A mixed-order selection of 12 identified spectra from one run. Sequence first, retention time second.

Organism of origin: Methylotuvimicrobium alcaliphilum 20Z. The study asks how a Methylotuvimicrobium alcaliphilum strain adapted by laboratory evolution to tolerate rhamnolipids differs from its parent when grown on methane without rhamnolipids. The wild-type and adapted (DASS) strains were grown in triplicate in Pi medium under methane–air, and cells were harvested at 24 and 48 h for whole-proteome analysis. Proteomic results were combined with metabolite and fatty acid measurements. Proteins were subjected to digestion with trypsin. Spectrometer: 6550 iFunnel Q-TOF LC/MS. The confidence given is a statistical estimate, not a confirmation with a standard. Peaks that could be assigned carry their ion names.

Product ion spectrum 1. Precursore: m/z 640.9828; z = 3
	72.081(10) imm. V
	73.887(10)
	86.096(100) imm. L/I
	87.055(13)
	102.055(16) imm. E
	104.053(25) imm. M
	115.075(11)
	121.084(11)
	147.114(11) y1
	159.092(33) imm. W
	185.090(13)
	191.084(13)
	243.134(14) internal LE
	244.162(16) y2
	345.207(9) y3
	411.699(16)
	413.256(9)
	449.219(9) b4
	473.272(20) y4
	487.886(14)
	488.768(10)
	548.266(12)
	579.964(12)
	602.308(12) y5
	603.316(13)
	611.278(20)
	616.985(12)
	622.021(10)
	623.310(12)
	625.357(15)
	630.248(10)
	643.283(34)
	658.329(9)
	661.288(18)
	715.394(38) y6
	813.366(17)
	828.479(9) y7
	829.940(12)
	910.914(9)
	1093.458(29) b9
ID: MGFIDDVEWILEQTPK (99%)
Eluted at 91.1 min

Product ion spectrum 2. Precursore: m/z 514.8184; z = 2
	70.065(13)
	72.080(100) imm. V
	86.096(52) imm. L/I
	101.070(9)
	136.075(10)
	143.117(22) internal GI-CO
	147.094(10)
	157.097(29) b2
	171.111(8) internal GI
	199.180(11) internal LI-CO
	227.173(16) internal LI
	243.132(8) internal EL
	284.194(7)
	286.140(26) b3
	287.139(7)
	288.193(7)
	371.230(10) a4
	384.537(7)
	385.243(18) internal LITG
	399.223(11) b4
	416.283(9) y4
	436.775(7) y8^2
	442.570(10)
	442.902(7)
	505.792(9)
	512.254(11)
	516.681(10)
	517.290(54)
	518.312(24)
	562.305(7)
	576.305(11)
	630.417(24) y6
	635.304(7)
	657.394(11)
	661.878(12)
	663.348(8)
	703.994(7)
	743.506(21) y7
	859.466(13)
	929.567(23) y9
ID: VGELITGIVK (99%)
Eluted at 31.2 min

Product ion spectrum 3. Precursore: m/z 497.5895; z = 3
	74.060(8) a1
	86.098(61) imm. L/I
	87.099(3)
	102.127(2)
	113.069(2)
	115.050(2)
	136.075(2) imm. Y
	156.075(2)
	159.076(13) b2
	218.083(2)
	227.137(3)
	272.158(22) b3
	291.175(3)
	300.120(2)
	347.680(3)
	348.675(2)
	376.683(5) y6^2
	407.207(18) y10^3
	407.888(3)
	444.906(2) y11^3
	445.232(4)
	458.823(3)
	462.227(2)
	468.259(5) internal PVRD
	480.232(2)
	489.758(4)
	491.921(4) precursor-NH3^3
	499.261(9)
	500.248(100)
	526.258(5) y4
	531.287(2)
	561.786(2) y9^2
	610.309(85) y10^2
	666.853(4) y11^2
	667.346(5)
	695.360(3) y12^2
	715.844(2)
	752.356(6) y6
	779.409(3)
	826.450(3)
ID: TGLPVRDPEYSTR (99%)
Eluted at 12.2 min

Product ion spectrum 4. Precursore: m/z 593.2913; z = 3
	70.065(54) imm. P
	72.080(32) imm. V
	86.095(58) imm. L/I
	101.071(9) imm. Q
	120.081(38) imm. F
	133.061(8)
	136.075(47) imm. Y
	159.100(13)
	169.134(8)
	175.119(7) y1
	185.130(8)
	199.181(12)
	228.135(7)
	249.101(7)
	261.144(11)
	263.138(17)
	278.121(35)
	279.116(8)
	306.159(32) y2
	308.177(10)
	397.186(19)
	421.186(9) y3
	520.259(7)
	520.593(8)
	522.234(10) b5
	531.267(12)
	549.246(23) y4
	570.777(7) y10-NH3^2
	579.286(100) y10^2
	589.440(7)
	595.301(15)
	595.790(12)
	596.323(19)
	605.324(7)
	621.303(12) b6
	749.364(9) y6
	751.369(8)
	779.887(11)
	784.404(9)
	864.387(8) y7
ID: GGYFPVPPVDSLQDMR (99%)
Eluted at 54.2 min

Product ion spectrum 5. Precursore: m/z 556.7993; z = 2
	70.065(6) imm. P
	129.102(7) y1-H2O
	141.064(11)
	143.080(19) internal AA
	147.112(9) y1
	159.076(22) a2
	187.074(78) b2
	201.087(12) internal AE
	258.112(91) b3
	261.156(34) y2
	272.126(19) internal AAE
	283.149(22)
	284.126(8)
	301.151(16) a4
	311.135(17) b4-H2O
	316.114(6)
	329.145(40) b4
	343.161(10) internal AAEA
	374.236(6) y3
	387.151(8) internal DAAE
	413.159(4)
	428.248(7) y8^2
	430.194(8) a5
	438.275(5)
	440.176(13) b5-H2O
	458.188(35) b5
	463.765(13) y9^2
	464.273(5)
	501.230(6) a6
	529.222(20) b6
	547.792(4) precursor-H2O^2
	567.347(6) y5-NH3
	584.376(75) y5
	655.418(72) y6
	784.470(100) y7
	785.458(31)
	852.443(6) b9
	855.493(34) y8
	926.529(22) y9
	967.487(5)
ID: ADAAEAPLLNK (99%)
Eluted at 12.3 min

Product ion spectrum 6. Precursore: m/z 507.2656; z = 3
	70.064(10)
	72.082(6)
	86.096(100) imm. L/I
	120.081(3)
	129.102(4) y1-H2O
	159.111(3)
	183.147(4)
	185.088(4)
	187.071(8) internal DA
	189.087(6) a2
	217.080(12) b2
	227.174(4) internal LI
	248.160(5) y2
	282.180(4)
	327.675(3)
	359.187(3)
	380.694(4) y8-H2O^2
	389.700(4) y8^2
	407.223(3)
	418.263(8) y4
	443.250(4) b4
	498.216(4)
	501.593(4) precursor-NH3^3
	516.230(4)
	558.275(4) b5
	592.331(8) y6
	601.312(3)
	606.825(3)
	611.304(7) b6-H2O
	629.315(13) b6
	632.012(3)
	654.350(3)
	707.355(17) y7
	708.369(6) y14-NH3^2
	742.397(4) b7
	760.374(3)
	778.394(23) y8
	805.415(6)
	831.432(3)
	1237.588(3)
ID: SELIDAIADSSGLTK (99%)
Eluted at 42.8 min

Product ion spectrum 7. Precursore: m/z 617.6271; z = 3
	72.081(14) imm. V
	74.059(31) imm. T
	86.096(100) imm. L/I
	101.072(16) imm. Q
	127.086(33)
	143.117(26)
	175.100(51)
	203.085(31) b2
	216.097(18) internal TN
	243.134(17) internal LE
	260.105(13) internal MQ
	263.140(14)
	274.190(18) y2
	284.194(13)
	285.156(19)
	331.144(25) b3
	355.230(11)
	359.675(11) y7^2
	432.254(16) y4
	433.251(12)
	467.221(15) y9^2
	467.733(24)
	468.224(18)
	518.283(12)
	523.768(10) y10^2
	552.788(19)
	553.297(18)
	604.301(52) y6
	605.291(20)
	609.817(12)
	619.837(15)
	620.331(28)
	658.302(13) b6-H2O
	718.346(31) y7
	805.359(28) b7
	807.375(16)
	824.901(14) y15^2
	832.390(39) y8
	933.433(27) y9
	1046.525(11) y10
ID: AMQMTLEITNNGDSAVR (99%)
Eluted at 31.3 min

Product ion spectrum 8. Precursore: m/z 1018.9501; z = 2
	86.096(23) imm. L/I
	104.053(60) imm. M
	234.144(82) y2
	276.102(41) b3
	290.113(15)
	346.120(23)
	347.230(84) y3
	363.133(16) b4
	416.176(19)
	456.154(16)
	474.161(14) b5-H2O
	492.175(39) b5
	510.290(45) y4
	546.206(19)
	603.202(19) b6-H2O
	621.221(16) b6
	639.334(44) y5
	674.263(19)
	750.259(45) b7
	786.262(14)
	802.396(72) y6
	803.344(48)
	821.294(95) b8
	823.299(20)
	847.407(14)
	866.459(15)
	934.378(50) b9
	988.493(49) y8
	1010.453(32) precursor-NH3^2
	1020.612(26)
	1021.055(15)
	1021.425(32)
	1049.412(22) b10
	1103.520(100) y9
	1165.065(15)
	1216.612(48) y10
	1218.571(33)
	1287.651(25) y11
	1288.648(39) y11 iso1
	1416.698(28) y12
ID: SGMSEEEAIDSVYEYLSK (99%)
Eluted at 63.4 min

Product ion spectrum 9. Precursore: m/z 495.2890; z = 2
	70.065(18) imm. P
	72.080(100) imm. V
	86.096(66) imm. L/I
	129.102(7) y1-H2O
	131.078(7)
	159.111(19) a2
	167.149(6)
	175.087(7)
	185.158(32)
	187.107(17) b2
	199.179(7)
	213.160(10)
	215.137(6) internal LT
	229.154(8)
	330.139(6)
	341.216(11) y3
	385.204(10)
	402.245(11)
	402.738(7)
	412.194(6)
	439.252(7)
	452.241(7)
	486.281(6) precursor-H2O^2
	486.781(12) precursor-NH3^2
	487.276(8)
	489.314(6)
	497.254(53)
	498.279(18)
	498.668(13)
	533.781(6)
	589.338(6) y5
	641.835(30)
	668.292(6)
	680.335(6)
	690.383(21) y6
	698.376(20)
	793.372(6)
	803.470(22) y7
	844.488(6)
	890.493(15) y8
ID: VSLTFTPPK (90%)
Eluted at 26.7 min

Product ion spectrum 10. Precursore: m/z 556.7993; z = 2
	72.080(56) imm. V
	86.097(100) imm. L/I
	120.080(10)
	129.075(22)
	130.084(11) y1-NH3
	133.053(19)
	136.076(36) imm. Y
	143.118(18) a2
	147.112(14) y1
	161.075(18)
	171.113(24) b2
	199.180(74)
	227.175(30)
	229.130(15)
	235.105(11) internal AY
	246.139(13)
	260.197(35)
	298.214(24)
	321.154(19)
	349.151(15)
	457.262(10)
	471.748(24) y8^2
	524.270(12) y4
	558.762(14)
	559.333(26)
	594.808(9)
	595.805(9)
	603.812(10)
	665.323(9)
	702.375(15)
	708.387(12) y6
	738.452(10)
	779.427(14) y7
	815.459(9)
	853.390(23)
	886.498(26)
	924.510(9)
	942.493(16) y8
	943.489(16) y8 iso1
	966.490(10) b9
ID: VAYAALDYVK (99%)
Eluted at 25.0 min

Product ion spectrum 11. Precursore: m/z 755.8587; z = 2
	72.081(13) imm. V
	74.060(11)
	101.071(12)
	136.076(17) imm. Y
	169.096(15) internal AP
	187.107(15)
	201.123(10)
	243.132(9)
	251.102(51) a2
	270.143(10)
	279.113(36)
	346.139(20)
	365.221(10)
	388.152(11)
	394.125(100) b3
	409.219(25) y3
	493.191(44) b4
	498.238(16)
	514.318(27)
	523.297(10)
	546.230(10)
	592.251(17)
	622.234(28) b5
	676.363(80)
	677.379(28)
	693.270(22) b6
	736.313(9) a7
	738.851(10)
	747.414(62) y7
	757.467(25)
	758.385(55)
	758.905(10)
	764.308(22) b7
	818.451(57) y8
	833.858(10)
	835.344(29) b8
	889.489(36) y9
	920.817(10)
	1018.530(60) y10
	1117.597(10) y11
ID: DYDVEAAAPAVAYR (99%)
Eluted at 24.2 min

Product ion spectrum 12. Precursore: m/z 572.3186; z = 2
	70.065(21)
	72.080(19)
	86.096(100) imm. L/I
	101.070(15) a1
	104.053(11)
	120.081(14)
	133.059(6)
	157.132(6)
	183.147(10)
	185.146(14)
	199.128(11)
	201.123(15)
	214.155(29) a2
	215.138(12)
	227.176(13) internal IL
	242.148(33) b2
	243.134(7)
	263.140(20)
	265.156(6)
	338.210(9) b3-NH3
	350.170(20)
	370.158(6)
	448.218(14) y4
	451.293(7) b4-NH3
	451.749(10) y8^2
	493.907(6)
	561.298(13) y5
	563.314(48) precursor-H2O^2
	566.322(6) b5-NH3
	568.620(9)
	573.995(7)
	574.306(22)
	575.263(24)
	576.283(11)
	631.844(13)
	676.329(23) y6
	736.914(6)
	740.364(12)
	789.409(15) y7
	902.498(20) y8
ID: QILLDLDSAR (99%)
Eluted at 32.2 min